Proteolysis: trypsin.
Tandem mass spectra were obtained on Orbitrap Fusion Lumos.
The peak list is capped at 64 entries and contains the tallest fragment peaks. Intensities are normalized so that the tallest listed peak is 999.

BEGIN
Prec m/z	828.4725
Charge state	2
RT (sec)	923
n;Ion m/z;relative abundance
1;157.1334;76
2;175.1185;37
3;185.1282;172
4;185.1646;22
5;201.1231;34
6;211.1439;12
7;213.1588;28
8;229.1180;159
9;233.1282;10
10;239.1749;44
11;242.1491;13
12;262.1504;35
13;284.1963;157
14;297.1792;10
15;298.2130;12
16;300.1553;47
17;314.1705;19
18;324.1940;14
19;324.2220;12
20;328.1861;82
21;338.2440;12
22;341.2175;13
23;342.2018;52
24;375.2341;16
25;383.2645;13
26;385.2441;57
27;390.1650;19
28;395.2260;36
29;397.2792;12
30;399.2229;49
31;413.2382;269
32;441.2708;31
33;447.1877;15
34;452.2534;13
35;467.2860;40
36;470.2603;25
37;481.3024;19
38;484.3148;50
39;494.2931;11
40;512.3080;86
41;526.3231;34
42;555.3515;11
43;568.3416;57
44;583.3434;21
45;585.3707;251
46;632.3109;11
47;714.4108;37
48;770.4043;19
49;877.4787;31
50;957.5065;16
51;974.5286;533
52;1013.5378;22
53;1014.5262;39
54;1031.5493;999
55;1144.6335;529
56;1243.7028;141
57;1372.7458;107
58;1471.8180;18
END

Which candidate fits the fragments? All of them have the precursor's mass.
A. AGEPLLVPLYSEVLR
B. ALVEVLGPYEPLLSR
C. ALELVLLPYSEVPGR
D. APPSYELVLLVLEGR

Candidate B, ALVEVLGPYEPLLSR. Compare the matched b and y ions: 1 for A, 16 for B, 5 for C and 1 for D.

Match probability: 99%
Peak identities: y9 = 1031.55; y8 = 974.53; y10 = 1144.63; b4 = 413.24; y5 = 585.37; b2 = 185.13; internal VE = 229.12; b3 = 284.20; y11 = 1243.70; y12 = 1372.75; b5 = 512.31; internal VEV = 328.19; a2 = 157.13; y5-17 = 568.34; a4 = 385.24; internal LVE = 342.20; a5 = 484.31; internal EVLG = 399.22; y9-17 = 1014.53; y1 = 175.12; y6 = 714.41; b4-18 = 395.23; y2 = 262.15; internal LS = 201.12; internal LVEV = 441.27; y7 = 877.48; internal LV = 213.16; y9-18 = 1013.54; internal LV-28 = 185.16; internal PYE = 390.17; y13 = 1471.82; y8-17 = 957.51; y3 = 375.23; internal GPYE = 447.19; internal LVE-18 = 324.19; internal PL = 211.14; b5-18 = 494.29